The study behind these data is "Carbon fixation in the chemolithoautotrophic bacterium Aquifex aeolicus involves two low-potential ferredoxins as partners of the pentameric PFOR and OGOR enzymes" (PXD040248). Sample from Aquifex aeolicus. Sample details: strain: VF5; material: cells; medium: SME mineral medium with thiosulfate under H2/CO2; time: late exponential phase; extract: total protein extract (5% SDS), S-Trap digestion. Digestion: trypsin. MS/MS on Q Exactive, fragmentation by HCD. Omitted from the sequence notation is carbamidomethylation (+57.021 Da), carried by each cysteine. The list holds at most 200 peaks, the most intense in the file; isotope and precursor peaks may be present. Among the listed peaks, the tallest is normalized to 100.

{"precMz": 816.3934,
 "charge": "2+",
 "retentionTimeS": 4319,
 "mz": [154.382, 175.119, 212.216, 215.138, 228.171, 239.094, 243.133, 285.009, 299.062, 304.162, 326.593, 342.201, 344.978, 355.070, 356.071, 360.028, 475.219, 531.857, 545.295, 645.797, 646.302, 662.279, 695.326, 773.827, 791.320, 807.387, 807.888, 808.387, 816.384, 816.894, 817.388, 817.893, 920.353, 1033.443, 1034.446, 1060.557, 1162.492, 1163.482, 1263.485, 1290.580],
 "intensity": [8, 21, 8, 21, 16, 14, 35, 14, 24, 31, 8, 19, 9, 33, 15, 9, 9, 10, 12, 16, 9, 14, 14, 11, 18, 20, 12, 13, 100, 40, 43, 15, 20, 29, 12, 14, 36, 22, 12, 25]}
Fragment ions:
175.119: y1 +R
304.162: y2 +E
662.279: y5 +END
791.320: y6 +E
920.353: y7 +E
1033.443: y8 +L
1162.492: y9 +E
1290.580: y10 +K
645.797: y10++
695.326: y11++ +V
243.133: b2 +EI
342.201: b3 +V
215.138: a2
807.387: precursor-H2O++
228.171: internal VK
646.302: y10++ isotope
807.888: precursor-H2O++ isotope
808.387: precursor-H2O++ 2nd isotope
1034.446: y8 isotope
Proposed peptide: EIVKELEEENDER
Confidence: 0.99
Elemental formula: C67H110N18O29
Theoretical neutral mass: 1630.7686 Da
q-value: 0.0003
Protein: mannose-1-phosphate guanylyltransferase (xanB, O66852)
Position in protein: 331-343
Order not shown by the fragments: E1-I2, E9-D11